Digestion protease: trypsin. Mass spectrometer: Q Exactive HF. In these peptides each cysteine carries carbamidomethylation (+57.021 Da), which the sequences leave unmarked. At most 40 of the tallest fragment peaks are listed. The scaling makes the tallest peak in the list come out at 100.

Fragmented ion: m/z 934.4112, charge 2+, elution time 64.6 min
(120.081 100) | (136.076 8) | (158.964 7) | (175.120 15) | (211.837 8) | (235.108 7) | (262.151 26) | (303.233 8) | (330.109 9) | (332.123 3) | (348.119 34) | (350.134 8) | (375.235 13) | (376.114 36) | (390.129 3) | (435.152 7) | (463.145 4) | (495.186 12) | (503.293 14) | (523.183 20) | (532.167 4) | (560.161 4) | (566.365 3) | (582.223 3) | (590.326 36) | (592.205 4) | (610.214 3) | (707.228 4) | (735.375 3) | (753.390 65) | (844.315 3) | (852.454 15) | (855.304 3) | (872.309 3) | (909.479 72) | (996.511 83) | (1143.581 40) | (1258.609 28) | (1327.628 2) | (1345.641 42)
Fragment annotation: imm F 120.081, imm Y 136.076, y1 175.120, int. FS 235.108, y2 262.151, int. FSD-H2O 332.123, a3 348.119, int. FSD 350.134, y3 375.235, b3 376.114, a4 495.186, y4 503.293, b4 523.183, a5 582.223, y5 590.326, b5-H2O 592.205, b5 610.214, b6-H2O 707.228, y6-H2O 735.375, y6 753.390, a7 844.315, y7 852.454, b7 872.309, y8 909.479, y9 996.511, y10 1143.581, y11 1258.609, y12-H2O 1327.628, y12 1345.641
Match: N[Ammonia-loss]DYFSDFSGVYSQISR (70%)
Observed mass: 1866.808 Da